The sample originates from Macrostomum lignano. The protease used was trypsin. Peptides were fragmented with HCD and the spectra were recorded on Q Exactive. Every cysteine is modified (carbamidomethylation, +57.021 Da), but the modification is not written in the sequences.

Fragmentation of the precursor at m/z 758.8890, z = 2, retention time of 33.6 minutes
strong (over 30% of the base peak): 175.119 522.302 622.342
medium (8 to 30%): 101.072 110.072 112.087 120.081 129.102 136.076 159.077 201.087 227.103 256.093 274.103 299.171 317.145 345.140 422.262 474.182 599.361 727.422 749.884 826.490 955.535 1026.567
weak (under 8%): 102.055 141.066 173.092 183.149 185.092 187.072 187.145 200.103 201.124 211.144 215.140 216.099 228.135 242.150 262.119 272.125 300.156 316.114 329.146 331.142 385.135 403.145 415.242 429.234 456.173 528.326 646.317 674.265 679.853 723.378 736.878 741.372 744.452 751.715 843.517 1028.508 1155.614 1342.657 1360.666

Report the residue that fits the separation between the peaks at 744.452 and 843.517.
Gap: 99.065 | Match: valine (V) | Residue mass: 99.068

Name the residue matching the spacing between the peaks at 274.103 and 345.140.
The spacing comes out at 71.037. That corresponds to alanine (A), residue mass 71.037.

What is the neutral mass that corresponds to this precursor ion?
1515.763 Da, found by subtracting 1.00728 from the m/z and multiplying the difference by 2.

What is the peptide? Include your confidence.
ASDAEAEVQALTRR
Probability correct: 0.99
Alternatives: nothing close

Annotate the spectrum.
Imm-Q at 101.072, Imm-E at 102.055, Imm-R-NH3 at 112.087, b2-H2O at 141.066, b2 at 159.077, internal AE-CO at 173.092, y1 at 175.119, internal DA at 187.072, internal LT-CO at 187.145, internal QA at 200.103, internal AE at 201.087, internal LT at 215.140, internal VQ at 228.135, b3-H2O at 256.093, internal AEA at 272.125, b3 at 274.103, internal VQA at 299.171, internal AEV at 300.156, internal DAE at 316.114, a4 at 317.145, b4 at 345.140, internal SDAE at 403.145, y3-NH3 at 415.242, y7(2+) at 422.262, b5-H2O at 456.173, b5 at 474.182, y9(2+) at 522.302, y4-NH3 at 528.326, y5-NH3 at 599.361, y11(2+) at 622.342, b7 at 674.265, y12(2+) at 679.853, y13(2+) at 723.378, y6-NH3 at 727.422, y6 at 744.452, parent-H2O(2+) at 749.884, y7-NH3 at 826.490, y7 at 843.517, y8-NH3 at 955.535, y9-NH3 at 1026.567, y10-NH3 at 1155.614, b13 at 1342.657

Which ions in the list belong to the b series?
b2, b3, b4, b5, b7 and b13.

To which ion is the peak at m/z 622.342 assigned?
What appears at m/z 622.342 is y11(2+), namely the last 11 residues (AEAEVQALTRR), charge 2+.